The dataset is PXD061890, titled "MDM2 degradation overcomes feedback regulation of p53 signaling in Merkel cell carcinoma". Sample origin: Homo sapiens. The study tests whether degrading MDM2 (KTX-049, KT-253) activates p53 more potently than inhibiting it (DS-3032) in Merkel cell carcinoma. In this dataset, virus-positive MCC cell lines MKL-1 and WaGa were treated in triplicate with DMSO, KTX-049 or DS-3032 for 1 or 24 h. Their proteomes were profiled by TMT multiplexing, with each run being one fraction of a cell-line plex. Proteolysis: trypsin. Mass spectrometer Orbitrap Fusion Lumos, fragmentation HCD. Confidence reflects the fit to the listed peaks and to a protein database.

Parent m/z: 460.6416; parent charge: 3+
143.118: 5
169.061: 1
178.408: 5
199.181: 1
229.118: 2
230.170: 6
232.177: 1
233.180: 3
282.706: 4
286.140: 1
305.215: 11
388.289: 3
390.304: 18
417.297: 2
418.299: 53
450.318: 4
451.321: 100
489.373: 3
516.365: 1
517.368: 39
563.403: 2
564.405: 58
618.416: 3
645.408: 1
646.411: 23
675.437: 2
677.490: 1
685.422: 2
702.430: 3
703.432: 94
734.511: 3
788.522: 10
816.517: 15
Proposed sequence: [TMTpro]-IVEGILK[TMTpro] [secure]
Chemical formula: C52[13C]14H116N10[15N]4O16
Monoisotopic mass: 1378.9045 Da
Cleavages seen: 6 of 6
Protein: Elongin-B (ELOB, Q15370)
Residues: 30-36
Order not fixed by the main ion series: none
Annotation:
143.118: 5 "n/a"
169.061: 1 "n/a"
178.408: 5 "n/a"
199.181: 1 "n/a"
229.118: 2 "internal-VE"
230.170: 6 "n/a"
232.177: 1 "n/a"
233.180: 3 "n/a"
282.706: 4 "y2^2"
286.140: 1 "internal-VEG"
305.215: 11 "intact tag"
388.289: 3 "n/a"
390.304: 18 "a1"
417.297: 2 "n/a"
418.299: 53 "b1"
450.318: 4 "n/a"
451.321: 100 "y1"
489.373: 3 "a2"
516.365: 1 "n/a"
517.368: 39 "b2"
563.403: 2 "n/a"
564.405: 58 "y2"
618.416: 3 "a3"
645.408: 1 "n/a"
646.411: 23 "b3"
675.437: 2 "a4"
677.490: 1 "y3"
685.422: 2 "b4-H2O"
702.430: 3 "n/a"
703.432: 94 "b4"
734.511: 3 "y4"
788.522: 10 "a5"
816.517: 15 "b5"